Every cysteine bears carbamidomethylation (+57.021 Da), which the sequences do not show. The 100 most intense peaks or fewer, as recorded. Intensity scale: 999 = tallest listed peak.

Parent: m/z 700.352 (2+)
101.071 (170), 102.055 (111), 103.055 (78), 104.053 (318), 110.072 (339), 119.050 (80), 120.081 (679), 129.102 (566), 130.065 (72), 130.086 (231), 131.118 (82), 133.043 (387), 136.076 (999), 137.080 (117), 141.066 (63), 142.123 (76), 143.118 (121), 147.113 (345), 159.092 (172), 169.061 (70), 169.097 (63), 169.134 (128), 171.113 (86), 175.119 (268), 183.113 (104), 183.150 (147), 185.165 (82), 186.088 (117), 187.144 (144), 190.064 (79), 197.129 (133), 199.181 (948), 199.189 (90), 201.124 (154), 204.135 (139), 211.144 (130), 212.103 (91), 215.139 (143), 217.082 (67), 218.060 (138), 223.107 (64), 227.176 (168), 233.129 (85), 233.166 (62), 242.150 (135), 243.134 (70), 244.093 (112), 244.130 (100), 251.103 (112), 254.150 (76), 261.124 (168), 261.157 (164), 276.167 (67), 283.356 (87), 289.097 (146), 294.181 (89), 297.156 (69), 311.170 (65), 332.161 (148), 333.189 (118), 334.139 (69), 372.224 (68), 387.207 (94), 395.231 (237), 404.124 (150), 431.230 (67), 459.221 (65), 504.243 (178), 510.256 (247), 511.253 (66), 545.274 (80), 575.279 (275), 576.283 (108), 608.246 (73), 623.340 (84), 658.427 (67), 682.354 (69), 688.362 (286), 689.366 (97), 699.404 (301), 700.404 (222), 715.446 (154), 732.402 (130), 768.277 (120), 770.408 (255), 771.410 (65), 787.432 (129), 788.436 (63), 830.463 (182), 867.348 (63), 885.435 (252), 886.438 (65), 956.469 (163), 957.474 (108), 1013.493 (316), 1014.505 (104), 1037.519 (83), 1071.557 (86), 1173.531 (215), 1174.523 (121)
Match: LLCGADFLDTFK
P(correct): 99%
Other candidates: n/a
PTMs: only the fixed ones
Molecular formula: C64H98N14O19S
Share of listed intensity explained: 38%
Species: Dicentrarchus labrax
Observed mass: 1398.689 Da
Ions assigned:
mz,ion
147.113,y1
294.181,y2
395.231,y3
510.256,y4
623.340,y5
770.408,y6
885.435,y7
956.469,y8
1013.493,y9
1173.531,y10
227.176,b2
387.207,b3
129.102,y1-H2O
130.086,y1-NH3
199.181,a2
244.093,internal GAD
289.097,internal CGA
334.139,internal ADF
404.124,internal CGAD
120.081,immonium F
133.043,immonium C(cam)
771.410,y6 13C
886.438,y7 13C
957.474,y8 13C
1014.505,y9 13C

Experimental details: Sample origin: Dicentrarchus labrax. Sample details: material: liver; time: 85 days of feeding. The proteins had been digested by trypsin. The spectra were recorded on Q Exactive.